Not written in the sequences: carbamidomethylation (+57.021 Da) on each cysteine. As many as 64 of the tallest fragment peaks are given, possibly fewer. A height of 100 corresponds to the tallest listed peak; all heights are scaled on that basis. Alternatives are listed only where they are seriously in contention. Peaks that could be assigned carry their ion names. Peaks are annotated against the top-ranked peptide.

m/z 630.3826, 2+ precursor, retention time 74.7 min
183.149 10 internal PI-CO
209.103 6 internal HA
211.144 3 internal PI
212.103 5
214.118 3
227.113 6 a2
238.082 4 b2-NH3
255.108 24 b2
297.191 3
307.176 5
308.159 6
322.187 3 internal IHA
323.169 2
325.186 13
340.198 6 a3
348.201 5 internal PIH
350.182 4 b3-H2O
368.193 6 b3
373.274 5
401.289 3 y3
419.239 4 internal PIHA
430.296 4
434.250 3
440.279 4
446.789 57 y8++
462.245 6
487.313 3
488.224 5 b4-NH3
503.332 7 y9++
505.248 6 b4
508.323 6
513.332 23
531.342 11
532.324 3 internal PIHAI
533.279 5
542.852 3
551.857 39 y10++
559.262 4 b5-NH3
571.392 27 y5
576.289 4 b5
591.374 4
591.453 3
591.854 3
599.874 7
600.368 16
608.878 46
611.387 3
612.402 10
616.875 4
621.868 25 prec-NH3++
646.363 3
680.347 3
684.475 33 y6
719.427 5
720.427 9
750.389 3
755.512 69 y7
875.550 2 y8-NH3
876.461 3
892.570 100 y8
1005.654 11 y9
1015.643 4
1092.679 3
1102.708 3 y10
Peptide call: [Carbamyl]-NPIHAIGLLIR (0.99)
PTMs: carbamylation on the N-terminus
Theoretical neutral mass: 1258.7510 Da
Precursor mass error: -0.3 ppm
Explained intensity: 67%
From protein: Nuclear pore complex protein Nup160 (NUP160, Q12769)
Position in protein: 667-677
Taxon: Homo sapiens

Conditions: Species: Homo sapiens. Experimental condition: strain: BT-474; material: cultured breast cancer cells; extract: full proteome, hydrophilic strong anion exchange fractionation; fraction: 1. Protein digestion was performed with trypsin. Fragmentation was carried out by HCD.